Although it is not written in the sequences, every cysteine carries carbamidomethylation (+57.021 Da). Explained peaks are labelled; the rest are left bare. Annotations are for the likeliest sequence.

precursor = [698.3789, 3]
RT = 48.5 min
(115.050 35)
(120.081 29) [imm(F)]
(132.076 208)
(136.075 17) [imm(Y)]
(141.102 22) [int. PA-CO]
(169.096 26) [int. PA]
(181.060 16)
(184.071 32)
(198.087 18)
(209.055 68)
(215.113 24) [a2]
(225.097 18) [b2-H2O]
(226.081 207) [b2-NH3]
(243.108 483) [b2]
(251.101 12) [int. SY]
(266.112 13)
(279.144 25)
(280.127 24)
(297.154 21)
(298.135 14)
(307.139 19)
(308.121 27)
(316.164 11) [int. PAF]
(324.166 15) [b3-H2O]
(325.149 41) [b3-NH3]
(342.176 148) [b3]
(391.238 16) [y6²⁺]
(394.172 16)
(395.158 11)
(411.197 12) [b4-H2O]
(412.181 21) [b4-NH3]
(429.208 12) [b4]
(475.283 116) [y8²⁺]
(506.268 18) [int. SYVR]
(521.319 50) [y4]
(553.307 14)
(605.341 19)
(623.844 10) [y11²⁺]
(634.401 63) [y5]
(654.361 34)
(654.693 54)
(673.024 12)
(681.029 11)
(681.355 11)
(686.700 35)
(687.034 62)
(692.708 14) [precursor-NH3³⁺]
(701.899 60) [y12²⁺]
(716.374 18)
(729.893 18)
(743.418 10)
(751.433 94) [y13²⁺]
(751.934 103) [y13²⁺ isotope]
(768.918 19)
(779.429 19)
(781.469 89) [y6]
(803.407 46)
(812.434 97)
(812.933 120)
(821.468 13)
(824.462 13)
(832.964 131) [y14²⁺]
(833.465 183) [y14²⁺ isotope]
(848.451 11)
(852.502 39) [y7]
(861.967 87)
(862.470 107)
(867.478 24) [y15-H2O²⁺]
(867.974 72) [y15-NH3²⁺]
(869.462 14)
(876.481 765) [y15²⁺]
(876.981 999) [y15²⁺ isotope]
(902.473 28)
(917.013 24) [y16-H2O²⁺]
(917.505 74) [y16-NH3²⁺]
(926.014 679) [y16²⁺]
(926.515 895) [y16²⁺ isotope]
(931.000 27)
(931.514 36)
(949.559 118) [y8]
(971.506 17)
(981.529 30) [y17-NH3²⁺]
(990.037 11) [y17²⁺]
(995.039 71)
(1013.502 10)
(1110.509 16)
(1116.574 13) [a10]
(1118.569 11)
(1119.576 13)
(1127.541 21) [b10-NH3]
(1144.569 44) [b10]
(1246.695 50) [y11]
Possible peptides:
1. NQVSYVRPAEPAFLARFK (prob. 99%)
PTMs: none | Molecular formula: C97H149N27O25 | Monoisotopic mass: 2092.1218 Da | Precursor mass error: -3.3 ppm | Explained intensity: 78% | Cleavages seen: 12 of 17 | Neutral mass: 2092.115 Da

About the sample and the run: The sample originates from Homo sapiens. Proteins were cut into peptides with trypsin. For these spectra the fragmentation method was HCD.